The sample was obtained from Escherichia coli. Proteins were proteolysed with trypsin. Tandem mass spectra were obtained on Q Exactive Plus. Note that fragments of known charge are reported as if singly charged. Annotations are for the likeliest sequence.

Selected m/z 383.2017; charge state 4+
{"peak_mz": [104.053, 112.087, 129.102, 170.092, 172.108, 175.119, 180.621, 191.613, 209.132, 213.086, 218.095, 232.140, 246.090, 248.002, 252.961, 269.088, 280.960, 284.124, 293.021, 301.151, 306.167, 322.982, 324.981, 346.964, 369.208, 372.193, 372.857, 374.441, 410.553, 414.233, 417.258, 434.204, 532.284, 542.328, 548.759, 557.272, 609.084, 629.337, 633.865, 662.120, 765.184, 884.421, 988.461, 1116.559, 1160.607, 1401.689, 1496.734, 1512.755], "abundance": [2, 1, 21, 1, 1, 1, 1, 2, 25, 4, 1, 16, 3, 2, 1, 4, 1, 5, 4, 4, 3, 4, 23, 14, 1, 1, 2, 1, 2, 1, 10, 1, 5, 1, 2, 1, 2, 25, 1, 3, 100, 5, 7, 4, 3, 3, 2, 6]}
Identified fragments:
mz,ion
175.12,y1
557.27,y9^2
417.26,b4
532.28,b5
548.76,y9-NH3^2
112.09,imm R-NH3
Candidates: {"LVGFDTWNATHLR": "90%"}
Modified residues: none
Formula: C70H104N20O19
Monoisotopic mass: 1528.7787 Da
Intensity explained: 6%
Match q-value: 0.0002
Precursor neutral mass: 1528.778 Da
Residues whose order the peaks leave open: L1-F4, T6-L12